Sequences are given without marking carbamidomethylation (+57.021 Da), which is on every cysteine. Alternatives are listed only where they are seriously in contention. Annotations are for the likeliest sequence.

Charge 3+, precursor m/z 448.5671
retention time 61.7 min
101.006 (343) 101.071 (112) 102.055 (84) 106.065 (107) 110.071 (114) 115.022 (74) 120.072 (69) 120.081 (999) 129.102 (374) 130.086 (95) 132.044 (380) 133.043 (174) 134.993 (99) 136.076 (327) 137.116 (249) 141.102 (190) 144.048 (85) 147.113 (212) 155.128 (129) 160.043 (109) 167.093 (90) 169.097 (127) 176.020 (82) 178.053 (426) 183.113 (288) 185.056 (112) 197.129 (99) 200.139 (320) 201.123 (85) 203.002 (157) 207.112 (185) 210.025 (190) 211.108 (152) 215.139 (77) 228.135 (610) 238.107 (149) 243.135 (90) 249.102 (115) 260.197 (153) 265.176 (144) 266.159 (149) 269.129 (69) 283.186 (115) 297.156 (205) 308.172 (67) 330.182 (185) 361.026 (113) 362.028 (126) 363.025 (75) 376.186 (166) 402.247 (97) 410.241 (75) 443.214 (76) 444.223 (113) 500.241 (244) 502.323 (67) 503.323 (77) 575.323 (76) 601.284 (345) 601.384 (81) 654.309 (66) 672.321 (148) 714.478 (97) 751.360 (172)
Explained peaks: imm(Q) (101.071), imm(F) (120.081), imm(C(cam)) (133.043), y1-H2O (137.116), y1 (155.128), a2 (200.139), b2-NH3 (211.108), b2 (228.135), y2-H2O (265.176), y2-NH3 (266.159), y2 (283.186), y7-H2O 2+ (376.186), b4-H2O (410.241), y3 (443.214), y4 (500.241), b5 (575.323), y5 (601.284), y6-H2O (654.309), y6 (672.321), y7-H2O (751.360)
Ranked matches:
1. LNISFPATGCQK[+8.0142]: 99%
PTMs: a heavy SILAC label on K12
Molecular formula: C52[13C]6H94N14[15N]2O18S
Mass error: +0.0 ppm
Explained intensity: 41%
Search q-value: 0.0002
Protein: Small ribosomal subunit protein eS6 (RPS6, P62753)
Protein positions: 3-14
Species: Homo sapiens

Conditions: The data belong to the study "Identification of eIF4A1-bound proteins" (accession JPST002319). The sample analysed here came from Homo sapiens. Experimental condition: strain: HEK293; material: cells; extract: streptavidin pulldown; silac mix: light naive cells vs heavy SBP-tagged eIF4A1-expressing cells. The proteins were cleaved with trypsin. For these measurements the instrument was Q Exactive.